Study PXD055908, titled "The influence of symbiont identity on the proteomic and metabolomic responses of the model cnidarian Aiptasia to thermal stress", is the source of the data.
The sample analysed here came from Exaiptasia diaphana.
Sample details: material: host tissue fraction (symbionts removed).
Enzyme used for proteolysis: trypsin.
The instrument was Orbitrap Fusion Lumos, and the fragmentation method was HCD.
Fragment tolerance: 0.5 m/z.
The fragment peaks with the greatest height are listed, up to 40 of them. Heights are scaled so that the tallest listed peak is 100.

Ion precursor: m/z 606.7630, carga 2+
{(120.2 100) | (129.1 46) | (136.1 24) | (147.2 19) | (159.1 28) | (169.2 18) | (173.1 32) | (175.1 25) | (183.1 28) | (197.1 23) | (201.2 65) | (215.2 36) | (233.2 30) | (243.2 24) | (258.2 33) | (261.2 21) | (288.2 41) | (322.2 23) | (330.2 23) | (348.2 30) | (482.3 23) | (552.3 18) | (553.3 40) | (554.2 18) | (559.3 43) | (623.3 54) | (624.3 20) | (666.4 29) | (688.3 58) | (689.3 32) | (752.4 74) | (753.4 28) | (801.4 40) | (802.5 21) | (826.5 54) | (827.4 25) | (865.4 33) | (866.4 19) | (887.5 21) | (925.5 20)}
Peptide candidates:
* EAFLEADDM[Oxidation]R (prob. 99%)
PTMs: oxidation on M9
Molecular formula: C50H77N13O20S
Theoretical neutral mass: 1211.5129 Da
Cleavages seen: 7 of 9
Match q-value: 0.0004
Protein match: Uncharacterized protein (A0A913XA20)
Species: Exaiptasia diaphana
Observed mass: 1211.511 Da
What each peak is:
{(120.2 100) <immonium F> | (129.1 46) <unknown> | (136.1 24) <unknown> | (147.2 19) <unknown> | (159.1 28) <unknown> | (169.2 18) <unknown> | (173.1 32) <a2> | (175.1 25) <y1> | (183.1 28) <b2-H2O> | (197.1 23) <unknown> | (201.2 65) <b2> | (215.2 36) <unknown> | (233.2 30) <unknown> | (243.2 24) <unknown> | (258.2 33) <unknown> | (261.2 21) <unknown> | (288.2 41) <unknown> | (322.2 23) <y2> | (330.2 23) <b3-H2O> | (348.2 30) <b3> | (482.3 23) <unknown> | (552.3 18) <y4> | (553.3 40) <unknown> | (554.2 18) <unknown> | (559.3 43) <unknown> | (623.3 54) <y5> | (624.3 20) <y5 M+1> | (666.4 29) <unknown> | (688.3 58) <unknown> | (689.3 32) <unknown> | (752.4 74) <y6> | (753.4 28) <y6 M+1> | (801.4 40) <unknown> | (802.5 21) <unknown> | (826.5 54) <unknown> | (827.4 25) <unknown> | (865.4 33) <y7> | (866.4 19) <y7 M+1> | (887.5 21) <unknown> | (925.5 20) <unknown>}